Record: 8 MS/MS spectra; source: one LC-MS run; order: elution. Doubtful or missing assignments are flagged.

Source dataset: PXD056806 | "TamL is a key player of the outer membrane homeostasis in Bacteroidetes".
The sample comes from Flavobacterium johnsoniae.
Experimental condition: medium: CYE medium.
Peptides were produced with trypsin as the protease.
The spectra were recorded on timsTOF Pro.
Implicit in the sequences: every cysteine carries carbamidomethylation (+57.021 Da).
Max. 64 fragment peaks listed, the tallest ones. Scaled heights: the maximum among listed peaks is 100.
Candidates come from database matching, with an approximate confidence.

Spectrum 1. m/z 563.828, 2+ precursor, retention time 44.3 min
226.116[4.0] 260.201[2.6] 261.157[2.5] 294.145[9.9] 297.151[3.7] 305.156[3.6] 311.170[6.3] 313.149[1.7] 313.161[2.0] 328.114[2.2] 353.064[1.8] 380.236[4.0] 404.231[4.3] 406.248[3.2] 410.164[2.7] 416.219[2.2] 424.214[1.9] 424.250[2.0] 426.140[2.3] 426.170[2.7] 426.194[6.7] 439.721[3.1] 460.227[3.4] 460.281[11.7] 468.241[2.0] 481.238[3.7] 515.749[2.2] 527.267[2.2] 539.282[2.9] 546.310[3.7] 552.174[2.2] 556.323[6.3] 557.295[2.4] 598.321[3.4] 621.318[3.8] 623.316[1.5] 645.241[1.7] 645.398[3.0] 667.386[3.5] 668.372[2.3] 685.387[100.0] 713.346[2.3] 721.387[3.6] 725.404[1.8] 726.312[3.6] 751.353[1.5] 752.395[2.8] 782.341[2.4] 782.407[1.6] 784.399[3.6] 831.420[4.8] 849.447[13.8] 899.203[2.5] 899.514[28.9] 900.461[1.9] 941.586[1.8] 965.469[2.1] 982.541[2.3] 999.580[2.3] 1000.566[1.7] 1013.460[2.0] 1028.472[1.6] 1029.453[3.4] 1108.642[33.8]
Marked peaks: 260.20 is y2 +IK, 460.28 is y4 +AE, 685.39 is y6 +PQ, 899.51 is y8 +TI, 667.39 is b6, 668.37 is y6-NH3, 311.17 is b3-H2O, 424.25 is b4-H2O, 721.39 is b7-NH3, 849.45 is b8-H2O
Assignment: QVTIPQAEIK (probable)
Taxon: Flavobacterium johnsoniae
Neutral mass: 1125.641 Da

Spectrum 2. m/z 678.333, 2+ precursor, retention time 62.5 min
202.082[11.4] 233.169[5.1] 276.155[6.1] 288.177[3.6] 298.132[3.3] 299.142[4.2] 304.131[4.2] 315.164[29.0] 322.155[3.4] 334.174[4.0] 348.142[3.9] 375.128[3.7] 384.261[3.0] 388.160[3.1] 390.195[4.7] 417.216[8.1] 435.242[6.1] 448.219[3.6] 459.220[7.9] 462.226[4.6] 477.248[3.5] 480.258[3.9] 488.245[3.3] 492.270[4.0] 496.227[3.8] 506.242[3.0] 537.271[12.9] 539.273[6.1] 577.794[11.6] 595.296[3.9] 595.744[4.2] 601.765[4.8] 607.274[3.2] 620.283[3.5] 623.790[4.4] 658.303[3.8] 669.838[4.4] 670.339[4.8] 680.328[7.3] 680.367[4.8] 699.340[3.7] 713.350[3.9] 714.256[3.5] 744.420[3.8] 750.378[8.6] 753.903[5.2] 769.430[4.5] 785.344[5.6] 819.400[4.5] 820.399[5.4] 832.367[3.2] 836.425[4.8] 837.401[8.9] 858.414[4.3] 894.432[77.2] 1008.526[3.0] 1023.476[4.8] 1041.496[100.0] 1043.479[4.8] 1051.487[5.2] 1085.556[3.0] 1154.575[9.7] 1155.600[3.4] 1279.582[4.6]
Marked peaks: 276.16 is y2 +EK, 390.20 is y3 +N, 537.27 is y4 +F, 750.38 is y6 +NV, 837.40 is y7 +S, 894.43 is y8 +G, 1041.50 is y9 +F, 1154.58 is y10 +L, 577.79 is y10++, 202.08 is b2 +SN, 315.16 is b3 +L, 462.23 is b4 +F, 819.40 is b8, 820.40 is y7-NH3, 1023.48 is y9-H2O, 448.22 is internal SNVF
Assignment: SNLFGSNVFNEK (confident)
Neutral mass: 1354.651 Da

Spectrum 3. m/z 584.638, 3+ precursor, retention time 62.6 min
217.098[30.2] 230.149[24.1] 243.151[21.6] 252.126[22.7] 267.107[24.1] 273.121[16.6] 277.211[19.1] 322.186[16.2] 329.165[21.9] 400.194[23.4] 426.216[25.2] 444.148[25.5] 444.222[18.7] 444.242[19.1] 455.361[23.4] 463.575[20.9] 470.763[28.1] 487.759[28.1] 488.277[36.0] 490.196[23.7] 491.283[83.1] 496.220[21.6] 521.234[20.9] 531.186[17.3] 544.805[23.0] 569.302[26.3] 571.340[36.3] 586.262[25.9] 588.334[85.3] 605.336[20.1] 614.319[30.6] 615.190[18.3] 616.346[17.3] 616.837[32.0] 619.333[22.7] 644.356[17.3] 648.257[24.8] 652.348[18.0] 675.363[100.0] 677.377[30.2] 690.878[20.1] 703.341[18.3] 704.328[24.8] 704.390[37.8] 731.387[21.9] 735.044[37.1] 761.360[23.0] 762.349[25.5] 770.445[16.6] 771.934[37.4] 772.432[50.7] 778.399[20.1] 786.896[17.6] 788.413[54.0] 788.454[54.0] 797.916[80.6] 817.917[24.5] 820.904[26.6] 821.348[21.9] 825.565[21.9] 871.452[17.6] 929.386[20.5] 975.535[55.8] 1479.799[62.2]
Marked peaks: 491.28 is y4, 588.33 is y5 +P, 675.36 is y6 +S, 788.45 is y7 +I, 616.35 is y11++, 1479.80 is y13 +TF, 273.12 is b3 +TGN, 521.23 is b5 +TF, 770.45 is y7-H2O, 731.39 is y13-H2O++, 788.41 is y14-H2O++, 648.26 is b7-NH3, 761.36 is b8-NH3, 444.22 is internal SGLW
Assignment: TGNTFSGLWISPDTKK (probable)
Taxon: Flavobacterium johnsoniae
Neutral mass: 1750.892 Da

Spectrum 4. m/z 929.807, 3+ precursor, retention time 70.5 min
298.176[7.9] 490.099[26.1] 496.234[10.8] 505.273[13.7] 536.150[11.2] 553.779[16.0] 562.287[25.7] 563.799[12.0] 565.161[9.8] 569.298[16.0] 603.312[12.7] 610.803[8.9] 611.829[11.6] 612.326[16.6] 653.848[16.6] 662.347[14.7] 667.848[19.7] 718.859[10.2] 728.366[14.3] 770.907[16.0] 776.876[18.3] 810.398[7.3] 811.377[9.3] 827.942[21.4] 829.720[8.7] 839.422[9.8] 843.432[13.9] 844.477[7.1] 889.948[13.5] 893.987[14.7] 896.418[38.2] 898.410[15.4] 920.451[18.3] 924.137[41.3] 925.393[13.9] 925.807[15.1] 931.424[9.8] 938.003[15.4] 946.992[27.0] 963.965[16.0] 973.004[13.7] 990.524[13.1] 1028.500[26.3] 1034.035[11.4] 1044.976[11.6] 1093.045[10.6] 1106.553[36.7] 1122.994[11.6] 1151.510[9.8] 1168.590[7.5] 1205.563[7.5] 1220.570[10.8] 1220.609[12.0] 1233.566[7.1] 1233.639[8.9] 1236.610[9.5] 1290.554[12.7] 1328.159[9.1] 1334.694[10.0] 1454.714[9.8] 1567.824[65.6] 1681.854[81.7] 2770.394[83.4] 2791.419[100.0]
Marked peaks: 896.42 is y8, 1106.55 is y10 +PL, 553.78 is y10++, 1220.61 is y11 +N, 610.80 is y11++, 505.27 is b9++, 562.29 is b10++ +N, 611.83 is b11++ +V, 662.35 is b12++ +T, 1454.71 is b13 +M, 1567.82 is b14 +L, 1681.85 is b15 +N, 889.95 is b16++ +P, 603.31 is b11-NH3++, 653.85 is b12-NH3++, 718.86 is b13-H2O++, 938.00 is b17-NH3++, 924.14 is prec-NH3+++, 298.18 is internal PLS, 612.33 is b11++ M+1
Assignment: LSTALKEEHNVTMLNPLSSDLSTMR (probable)
Taxon: Flavobacterium johnsoniae
Neutral mass: 2786.399 Da

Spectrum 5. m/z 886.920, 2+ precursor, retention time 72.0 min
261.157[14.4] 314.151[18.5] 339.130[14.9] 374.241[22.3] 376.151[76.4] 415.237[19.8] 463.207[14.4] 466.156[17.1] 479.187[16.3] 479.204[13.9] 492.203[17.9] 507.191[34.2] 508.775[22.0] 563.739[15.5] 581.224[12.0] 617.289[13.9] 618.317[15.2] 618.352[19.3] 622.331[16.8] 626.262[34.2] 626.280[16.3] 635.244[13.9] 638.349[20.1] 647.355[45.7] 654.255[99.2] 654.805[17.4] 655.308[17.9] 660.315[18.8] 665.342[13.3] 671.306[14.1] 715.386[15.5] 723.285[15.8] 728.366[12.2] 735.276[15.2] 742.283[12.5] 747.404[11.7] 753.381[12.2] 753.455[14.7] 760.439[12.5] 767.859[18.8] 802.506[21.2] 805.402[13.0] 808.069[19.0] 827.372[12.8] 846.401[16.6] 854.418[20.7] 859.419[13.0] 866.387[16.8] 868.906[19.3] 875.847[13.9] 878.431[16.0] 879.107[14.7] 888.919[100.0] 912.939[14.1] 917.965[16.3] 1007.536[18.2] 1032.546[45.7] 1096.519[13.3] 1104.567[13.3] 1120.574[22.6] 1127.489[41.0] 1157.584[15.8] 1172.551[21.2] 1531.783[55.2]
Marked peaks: 261.16 is y2 +NK, 374.24 is y3 +I, 647.36 is y5 +CI, 760.44 is y6 +I, 1032.55 is y9 +GSQ, 805.40 is y14++, 376.15 is b3 +YPD, 507.19 is b4 +M, 654.26 is b5 +F, 723.29 is b6-H2O, 626.26 is a5
Assignment: YPDMFSGSQICIINK (confident)
Taxon: Flavobacterium johnsoniae
Neutral mass: 1771.825 Da

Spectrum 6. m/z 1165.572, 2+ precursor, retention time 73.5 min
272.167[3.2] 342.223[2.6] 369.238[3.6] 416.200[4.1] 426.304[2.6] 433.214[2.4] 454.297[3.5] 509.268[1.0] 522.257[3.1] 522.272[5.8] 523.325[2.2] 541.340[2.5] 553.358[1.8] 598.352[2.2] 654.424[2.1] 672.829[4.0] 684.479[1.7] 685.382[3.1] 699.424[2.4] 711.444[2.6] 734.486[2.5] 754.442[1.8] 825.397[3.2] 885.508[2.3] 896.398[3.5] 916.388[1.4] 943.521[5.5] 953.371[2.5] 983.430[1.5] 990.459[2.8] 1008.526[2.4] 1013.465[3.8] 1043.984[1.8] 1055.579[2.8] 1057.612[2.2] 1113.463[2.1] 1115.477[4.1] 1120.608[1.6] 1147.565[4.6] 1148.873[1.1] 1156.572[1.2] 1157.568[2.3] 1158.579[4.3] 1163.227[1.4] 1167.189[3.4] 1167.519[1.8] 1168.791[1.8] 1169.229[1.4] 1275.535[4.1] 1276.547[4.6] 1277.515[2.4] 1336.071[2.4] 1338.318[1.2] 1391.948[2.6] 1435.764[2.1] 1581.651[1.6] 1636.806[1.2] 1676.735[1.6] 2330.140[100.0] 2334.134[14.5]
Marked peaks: 522.27 is y4, 896.40 is y8, 983.43 is y9 +S, 1275.54 is y11 +YE, 1676.74 is y16, 654.42 is b7, 711.44 is b8 +G, 885.51 is b10 +SS, 1156.57 is prec-H2O++, 2330.14 is prec, 1276.55 is y11 M+1
Assignment: VAGLVITGSSGLYESAMGDSYPR (likely); VAGLVTIGSSGLYESAMGDSYPR (unlikely)
The order of two neighbouring residues is in doubt.
Neutral mass: 2329.129 Da

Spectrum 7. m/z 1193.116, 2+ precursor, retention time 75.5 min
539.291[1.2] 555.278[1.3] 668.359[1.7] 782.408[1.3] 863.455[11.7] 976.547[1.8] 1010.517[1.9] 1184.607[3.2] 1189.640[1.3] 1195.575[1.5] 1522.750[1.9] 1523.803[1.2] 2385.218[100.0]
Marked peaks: 863.46 is y7, 976.55 is y8 +I, 1189.64 is y10 +NV, 555.28 is b6, 668.36 is b7 +I, 782.41 is b8 +N, 1010.52 is b10 +ID, 1522.75 is b15, 1184.61 is prec-NH3++, 2385.22 is prec
Assignment: APESAVINIDGENVIPEVYEVK (probable)
Taxon: Flavobacterium johnsoniae
Neutral mass: 2384.217 Da

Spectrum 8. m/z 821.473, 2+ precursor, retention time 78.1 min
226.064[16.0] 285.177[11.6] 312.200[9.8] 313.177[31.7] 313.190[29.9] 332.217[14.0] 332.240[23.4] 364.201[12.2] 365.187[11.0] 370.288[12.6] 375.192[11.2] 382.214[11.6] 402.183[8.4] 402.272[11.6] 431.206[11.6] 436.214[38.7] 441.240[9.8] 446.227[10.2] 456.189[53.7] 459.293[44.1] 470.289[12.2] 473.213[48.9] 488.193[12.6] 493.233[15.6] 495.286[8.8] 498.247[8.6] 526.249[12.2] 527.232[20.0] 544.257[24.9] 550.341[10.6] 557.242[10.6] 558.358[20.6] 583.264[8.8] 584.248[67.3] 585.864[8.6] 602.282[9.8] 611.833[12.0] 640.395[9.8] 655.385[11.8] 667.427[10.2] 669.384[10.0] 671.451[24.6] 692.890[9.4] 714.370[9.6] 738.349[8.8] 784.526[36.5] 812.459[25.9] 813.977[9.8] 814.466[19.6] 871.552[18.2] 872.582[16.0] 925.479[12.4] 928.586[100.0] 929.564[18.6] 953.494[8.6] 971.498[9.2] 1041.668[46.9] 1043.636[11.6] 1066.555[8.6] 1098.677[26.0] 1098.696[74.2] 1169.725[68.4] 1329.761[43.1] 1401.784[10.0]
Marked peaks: 402.27 is y4, 459.29 is y5 +G, 558.36 is y6 +V, 671.45 is y7 +L, 784.53 is y8 +L, 871.55 is y9 +S, 928.59 is y10 +G, 1041.67 is y11 +I, 1098.70 is y12 +G, 1169.73 is y13 +A, 1329.76 is y14 +C, 313.19 is b3 +QLA, 473.21 is b4 +C, 544.26 is b5 +A, 714.37 is b7 +GI, 971.50 is b10 +GSL, 456.19 is b4-NH3, 526.25 is b5-H2O, 527.23 is b5-NH3, 583.26 is b6-H2O, 584.25 is b6-NH3, 953.49 is b10-H2O, 1066.56 is b11-H2O, 812.46 is prec-H2O++, 402.18 is internal CAGI
Assignment: QLACAGIGSLLVGAALK (confident)
Taxon: Flavobacterium johnsoniae
Neutral mass: 1640.931 Da